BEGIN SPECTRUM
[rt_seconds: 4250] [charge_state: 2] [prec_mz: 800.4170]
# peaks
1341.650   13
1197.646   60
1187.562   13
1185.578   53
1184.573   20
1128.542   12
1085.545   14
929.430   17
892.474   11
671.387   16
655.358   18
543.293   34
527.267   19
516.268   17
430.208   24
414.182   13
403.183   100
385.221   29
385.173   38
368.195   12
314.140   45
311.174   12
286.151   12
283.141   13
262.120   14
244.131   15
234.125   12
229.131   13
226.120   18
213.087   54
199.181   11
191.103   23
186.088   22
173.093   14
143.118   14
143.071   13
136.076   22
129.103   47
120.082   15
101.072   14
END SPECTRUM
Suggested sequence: DKWLKPGGAMLPDTA
Certainty: high
Elemental formula: C72H114N18O21S
Calculated mass: 1598.8127 Da
Cleavages seen: 7 of 14
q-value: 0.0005
From protein: Protein arginine N-methyltransferase domain-containing protein (Mp_5g14740, A0AAF6BIF2)
Neutral mass: 1598.819 Da
Cleavage: one end was not made by the enzyme
Residues whose order the peaks leave open: D1-K2, P6-M10, P12-D13, T14-A15
Annotated peaks: 173.093 y2-H2O; 186.088 internal GGA; 191.103 y2; 213.087 internal PD; 226.120 b2-H2O; 244.131 b2; 283.141 internal PGGA; 385.173 y4-H2O; 403.183 y4; 414.182 internal PGGAM; 430.208 b3; 516.268 y5; 527.267 internal PGGAML; 543.293 b4; 671.387 b5; 1197.646 b11

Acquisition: This one is from Marchantia polymorpha. The study sets up miniTurbo-based proximity biotin labelling in the liverwort Marchantia polymorpha, using the plasma membrane SNARE proteins MpSYP12A and MpSYP13B as baits. Streptavidin pulldowns are compared with a Myc co-immunoprecipitation approach to identify candidate interactors of each SNARE. Cleaved with trypsin. MS instrument: Q Exactive | fragmentation: HCD.